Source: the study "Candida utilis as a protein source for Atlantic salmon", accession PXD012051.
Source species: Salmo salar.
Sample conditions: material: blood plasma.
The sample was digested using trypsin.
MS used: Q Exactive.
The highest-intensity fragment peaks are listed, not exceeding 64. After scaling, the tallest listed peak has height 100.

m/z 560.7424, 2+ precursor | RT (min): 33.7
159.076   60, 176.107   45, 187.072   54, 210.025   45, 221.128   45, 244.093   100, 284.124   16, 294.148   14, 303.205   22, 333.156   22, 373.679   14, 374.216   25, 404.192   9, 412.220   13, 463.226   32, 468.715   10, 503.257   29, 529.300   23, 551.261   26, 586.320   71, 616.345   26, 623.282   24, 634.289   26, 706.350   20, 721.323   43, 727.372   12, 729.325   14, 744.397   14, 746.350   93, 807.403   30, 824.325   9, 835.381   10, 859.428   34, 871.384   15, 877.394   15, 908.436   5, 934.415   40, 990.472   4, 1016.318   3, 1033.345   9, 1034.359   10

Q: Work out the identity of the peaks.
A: 303.205 y3 +GVK, 529.300 y5 +PE, 586.320 y6 +G, 746.350 y7 +C(cam), 373.679 y7++, 877.394 y8 +M, 934.415 y9 +G, 187.072 b2 +DA, 244.093 b3 +G, 729.325 y7-NH3, 159.076 a2, 284.124 int(GPE)

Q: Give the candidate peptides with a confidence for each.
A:
- DAGMC(cam)GPEGVK - 99%

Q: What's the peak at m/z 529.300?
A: The peak at m/z 529.300 is the ion y5, which here means the last 5 residues (PEGVK), charge 1+.

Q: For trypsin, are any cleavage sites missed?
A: Zero missed sites.

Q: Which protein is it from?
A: Hemopexin (hpxa, A0A1S3PQV6), residues 401 to 411.

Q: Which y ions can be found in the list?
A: y3, y5, y6, y7, y8 and y9.